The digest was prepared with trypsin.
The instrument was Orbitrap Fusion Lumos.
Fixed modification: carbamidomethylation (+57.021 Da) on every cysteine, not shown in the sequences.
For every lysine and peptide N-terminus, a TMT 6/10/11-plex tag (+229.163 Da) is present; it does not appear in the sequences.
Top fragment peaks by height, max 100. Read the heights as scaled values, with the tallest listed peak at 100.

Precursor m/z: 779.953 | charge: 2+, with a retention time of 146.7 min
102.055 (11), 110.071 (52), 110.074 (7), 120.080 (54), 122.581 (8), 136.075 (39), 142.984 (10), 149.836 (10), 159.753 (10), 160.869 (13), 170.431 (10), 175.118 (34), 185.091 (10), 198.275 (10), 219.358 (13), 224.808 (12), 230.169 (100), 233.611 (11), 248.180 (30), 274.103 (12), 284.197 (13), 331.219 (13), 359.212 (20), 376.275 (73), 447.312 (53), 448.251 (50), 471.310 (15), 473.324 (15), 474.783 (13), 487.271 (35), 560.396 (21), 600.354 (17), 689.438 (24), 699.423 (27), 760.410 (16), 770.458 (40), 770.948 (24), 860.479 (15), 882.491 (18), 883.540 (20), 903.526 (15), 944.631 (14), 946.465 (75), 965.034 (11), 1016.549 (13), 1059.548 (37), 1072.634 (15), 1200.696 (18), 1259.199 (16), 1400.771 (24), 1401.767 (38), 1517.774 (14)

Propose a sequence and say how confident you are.
EQIVALLDSVSR, probability 99%

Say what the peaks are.
y1 175.118
y4 448.251
y8 860.479
y10 1072.634
y11 1200.696
b1 359.212
b2 487.271
b3 600.354
b4 699.423
b5 770.458
b6 883.540
a1 331.219
prec-H2O++ 770.948
int(IVA) 284.197
Imm-E 102.055
tag ion 230.169